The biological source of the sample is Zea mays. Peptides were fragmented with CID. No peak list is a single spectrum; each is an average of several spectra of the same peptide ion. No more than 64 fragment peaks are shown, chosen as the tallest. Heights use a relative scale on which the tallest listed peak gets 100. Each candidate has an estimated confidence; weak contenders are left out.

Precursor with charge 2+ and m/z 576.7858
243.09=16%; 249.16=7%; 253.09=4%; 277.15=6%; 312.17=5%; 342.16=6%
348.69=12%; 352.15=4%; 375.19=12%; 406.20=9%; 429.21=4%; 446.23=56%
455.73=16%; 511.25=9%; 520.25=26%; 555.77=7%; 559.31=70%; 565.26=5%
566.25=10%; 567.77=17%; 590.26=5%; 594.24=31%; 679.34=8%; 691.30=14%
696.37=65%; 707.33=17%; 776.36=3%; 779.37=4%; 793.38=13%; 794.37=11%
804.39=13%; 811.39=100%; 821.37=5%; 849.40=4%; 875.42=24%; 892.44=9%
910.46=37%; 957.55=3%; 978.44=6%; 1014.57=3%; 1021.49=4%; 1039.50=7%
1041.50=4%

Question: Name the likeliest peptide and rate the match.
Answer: [Acetyl]-AEVDHLAAER (99%)

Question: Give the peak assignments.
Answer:
  243.09 b2
  253.09 internal DH
  342.16 b3
  348.69 y6++
  352.15 internal VDH
  375.19 y3
  406.20 y7++
  446.23 y4
  455.73 y8++
  511.25 y9-H2O++
  520.25 y9++
  559.31 y5
  566.25 a5
  567.77 precursor-H2O++
  594.24 b5
  679.34 y6-NH3
  696.37 y6
  707.33 b6
  793.38 y7-H2O
  794.37 y7-NH3
  811.39 y7
  849.40 b8
  892.44 y8-H2O
  910.46 y8
  978.44 b9
  1021.49 y9-H2O
  1039.50 y9

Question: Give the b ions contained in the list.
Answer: b2, b3, b5, b6, b8 and b9.

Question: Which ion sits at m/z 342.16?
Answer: The ion b3 accounts for m/z 342.16: the first 3 residues (AEV), charge 1+.